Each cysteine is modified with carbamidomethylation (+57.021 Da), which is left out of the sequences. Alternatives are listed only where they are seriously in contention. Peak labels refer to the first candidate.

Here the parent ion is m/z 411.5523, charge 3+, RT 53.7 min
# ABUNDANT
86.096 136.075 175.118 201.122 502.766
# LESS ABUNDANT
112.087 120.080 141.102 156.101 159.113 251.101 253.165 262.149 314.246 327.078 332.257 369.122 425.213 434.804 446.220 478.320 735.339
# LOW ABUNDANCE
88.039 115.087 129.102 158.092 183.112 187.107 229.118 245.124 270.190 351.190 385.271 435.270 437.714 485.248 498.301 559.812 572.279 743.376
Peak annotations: 86.10 immonium L/I | 88.04 a1 | 112.09 immonium R-17 | 120.08 immonium F | 136.08 immonium Y | 158.09 y1-17 | 175.12 y1 | 201.12 a2 | 229.12 b2 | 245.12 y2-17 | 251.10 internal-YS | 262.15 y2 | 270.19 internal-LR | 425.21 y3 | 437.71 y6-17^2+ | 446.22 y6^2+ | 498.30 b4 | 502.77 y7^2+ | 572.28 y4 | 735.34 y5
Best candidate: DLLRYFYSR 0.99
Chemical formula: C58H85N15O15; Intensity explained: 74%; Backbone bonds with an ion: 7 of 8; Organism: Homo sapiens; Neutral mass: 1231.635 Da; Stretches of unproven order: D1-L2

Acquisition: The sample material stems from Homo sapiens. Recorded for this sample: material: urine; method: MStern blot, Q Exactive, 75 min gradient, DDA. Protease used: trypsin. Method used for fragmentation: HCD.